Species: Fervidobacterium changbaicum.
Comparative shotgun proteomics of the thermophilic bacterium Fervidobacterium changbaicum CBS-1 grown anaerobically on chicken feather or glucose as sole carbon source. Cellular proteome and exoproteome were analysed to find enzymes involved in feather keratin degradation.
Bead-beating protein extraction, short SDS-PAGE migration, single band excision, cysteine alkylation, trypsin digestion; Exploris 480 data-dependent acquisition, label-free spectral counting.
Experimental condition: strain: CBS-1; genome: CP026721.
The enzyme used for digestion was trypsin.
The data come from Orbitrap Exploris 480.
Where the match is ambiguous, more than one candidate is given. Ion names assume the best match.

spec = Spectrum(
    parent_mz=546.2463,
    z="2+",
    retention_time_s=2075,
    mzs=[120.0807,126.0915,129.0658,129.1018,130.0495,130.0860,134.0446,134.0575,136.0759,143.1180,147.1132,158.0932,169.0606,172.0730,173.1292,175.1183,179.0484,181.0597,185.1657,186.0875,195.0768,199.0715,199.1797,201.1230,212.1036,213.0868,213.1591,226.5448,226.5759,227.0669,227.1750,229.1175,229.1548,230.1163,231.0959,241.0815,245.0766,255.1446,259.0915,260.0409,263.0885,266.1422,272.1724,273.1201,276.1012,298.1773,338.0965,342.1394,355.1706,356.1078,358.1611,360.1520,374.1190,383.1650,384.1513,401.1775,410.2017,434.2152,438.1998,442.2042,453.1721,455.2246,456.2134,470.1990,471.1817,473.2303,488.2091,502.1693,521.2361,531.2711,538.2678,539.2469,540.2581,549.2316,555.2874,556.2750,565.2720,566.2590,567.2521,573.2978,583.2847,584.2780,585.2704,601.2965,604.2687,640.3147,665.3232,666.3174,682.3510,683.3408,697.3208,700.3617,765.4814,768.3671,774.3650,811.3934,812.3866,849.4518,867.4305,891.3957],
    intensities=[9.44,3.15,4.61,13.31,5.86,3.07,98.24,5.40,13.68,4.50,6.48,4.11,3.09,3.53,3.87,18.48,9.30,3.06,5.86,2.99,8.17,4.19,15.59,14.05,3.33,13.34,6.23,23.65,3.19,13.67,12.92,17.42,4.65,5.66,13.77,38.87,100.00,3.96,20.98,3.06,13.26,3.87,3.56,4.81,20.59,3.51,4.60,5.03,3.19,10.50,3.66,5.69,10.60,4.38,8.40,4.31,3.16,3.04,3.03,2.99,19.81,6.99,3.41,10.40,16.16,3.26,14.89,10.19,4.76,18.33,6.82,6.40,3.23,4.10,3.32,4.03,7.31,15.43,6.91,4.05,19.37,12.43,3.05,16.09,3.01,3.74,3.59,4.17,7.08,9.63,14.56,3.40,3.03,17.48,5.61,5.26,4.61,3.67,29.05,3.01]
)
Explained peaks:
  134.04 y(1) +D
  263.09 y(2) +E
  230.12 b(2) +QT
  401.18 b(4) +GN
  488.21 b(5) +S
  601.30 b(6) +L
  700.36 b(7) +V
  245.08 y(2)-H2O
  374.12 y(3)-H2O
  212.10 b(2)-H2O
  213.09 b(2)-NH3
  383.17 b(4)-H2O
  384.15 b(4)-NH3
  470.20 b(5)-H2O
  471.18 b(5)-NH3
  583.28 b(6)-H2O
  682.35 b(7)-H2O
  683.34 b(7)-NH3
  811.39 b(8)-H2O
  573.30 a(6)
  273.12 int(TGN)
  358.16 int(VEE)
  360.15 int(TGNS)
Top candidate: QTGNSLVEED - 0.99
Modified residues: none
Calculated mass: 1090.4778 Da
Share of listed intensity explained: 38%
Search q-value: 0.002
Source protein: Phosphoglycerate kinase (pgk, A0ABX5QUW8)
Position in protein: 232-241
Peptide ends: one end was not made by the enzyme
Residues whose order the peaks leave open: Q1-T2, G3-N4